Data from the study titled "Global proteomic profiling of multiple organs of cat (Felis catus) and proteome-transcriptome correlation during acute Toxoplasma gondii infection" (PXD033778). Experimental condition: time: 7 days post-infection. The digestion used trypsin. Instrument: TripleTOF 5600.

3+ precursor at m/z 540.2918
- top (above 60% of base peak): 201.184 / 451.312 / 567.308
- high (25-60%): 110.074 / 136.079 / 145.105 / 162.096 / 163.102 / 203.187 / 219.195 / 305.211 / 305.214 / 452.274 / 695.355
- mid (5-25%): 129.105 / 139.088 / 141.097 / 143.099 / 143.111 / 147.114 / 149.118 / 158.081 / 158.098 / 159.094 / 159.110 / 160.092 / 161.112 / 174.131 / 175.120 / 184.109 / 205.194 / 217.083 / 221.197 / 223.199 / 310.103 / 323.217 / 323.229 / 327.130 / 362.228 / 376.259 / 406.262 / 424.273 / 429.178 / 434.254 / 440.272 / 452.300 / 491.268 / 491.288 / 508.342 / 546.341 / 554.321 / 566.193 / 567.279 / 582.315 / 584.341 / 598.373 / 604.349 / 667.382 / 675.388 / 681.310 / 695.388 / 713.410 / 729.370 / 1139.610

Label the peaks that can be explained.
* 451.312 = y1+
* 567.308 = b2+
* 452.274 = b1+
* 695.355 = b3+
* 598.373 = y2+
* 695.388 = y3-H2O+
* 713.410 = y3+
* 424.273 = a1+

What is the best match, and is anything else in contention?
(itraq8)-FDQPNDFK(itraq8)
Reliability: 98%

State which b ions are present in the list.
b1, b2 and b3.

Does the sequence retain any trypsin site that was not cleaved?
No site was missed.